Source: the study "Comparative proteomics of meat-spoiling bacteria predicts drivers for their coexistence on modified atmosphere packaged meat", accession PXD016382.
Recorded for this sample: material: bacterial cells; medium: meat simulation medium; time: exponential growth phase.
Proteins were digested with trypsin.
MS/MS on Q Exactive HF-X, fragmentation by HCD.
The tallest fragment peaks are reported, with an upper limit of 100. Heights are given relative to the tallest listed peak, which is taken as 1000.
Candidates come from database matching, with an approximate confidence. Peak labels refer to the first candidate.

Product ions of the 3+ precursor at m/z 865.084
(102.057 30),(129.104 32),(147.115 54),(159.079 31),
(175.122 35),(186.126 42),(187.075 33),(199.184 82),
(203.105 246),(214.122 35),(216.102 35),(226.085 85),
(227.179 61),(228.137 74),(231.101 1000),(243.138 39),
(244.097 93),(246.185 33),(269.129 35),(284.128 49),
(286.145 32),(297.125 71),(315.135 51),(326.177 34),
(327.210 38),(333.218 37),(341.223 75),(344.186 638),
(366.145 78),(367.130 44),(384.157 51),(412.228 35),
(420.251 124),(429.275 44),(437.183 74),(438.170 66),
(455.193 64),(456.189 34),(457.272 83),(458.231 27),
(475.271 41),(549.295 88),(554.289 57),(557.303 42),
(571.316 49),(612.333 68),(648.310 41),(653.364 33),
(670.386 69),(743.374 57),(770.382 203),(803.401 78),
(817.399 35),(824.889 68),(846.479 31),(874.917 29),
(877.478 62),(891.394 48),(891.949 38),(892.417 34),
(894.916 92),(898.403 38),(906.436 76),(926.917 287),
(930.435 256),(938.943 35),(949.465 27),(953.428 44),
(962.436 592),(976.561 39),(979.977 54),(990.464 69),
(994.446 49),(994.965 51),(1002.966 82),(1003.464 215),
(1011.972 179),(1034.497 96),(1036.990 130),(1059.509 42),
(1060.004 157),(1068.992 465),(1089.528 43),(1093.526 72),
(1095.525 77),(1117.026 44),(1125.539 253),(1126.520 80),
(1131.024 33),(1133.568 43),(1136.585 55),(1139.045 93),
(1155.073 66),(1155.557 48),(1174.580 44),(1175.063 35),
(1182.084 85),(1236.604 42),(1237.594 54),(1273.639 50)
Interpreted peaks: {"y1 +K": 147.115, "y2 +V": 246.185, "y3 +S": 333.218, "y4 +S": 420.251, "y5 +E": 549.295, "y8 +NTI": 877.478, "y10 +C(cam)V": 1136.585, "y11 +H": 1273.639, "y14²⁺ +SC(cam)Q": 824.889, "y15²⁺ +M(ox)": 898.403, "y16²⁺ +G": 926.917, "y17²⁺ +A": 962.436, "y18²⁺ +V": 1011.972, "y19²⁺ +N": 1068.992, "y20²⁺ +I": 1125.539, "y21²⁺ +I": 1182.084, "b2 +TE": 231.101, "b3 +I": 344.186, "b4 +I": 457.272, "b5 +N": 571.316, "b6 +V": 670.386, "b20²⁺": 1131.024, "y1-H2O": 129.104, "y16-CH4SO²⁺": 894.916, "y17-CH4SO²⁺": 930.435, "y17-H2O²⁺": 953.428, "y18-CH4SO²⁺": 979.977, "y18-H2O²⁺": 1002.966, "y18-NH3²⁺": 1003.464, "y19-CH4SO²⁺": 1036.990, "y20-NH3²⁺": 1117.026, "y22-H2O²⁺": 1237.594, "b3-H2O": 326.177, "b5-NH3": 554.289, "b6-NH3": 653.364, "a2": 203.105, "a4": 429.275, "int NV-CO": 186.126, "int II-CO": 199.184, "int NV": 214.122, "int NT": 216.102, "int II": 227.179, "int IN": 228.137, "int EI": 243.138, "int INV": 327.210, "int IIN": 341.223, "int NTIE": 458.231, "imm. E": 102.057}
Putative IDs:
- TEIINVAGM(ox)SC(cam)QHC(cam)VNTIESSVK	0.99
PTMs: oxidation on M9, carbamidomethylation on C11 and carbamidomethylation on C14
Molecular formula: C105H177N31O39S3
Calculated mass: 2592.1982 Da
Bond coverage: 16 of 22
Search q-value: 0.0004
Protein: Copper chaperone (copZ, A0A1D2K511)
Position in protein: 3-25
Further peaks fit a co-eluting peptide: ENASAIEQDSATHFVVQDETENR [z=3] - y1 175.122, b2 244.097, b3 315.135, y7 891.394, y8 990.464, y9 1089.528, y10 1236.604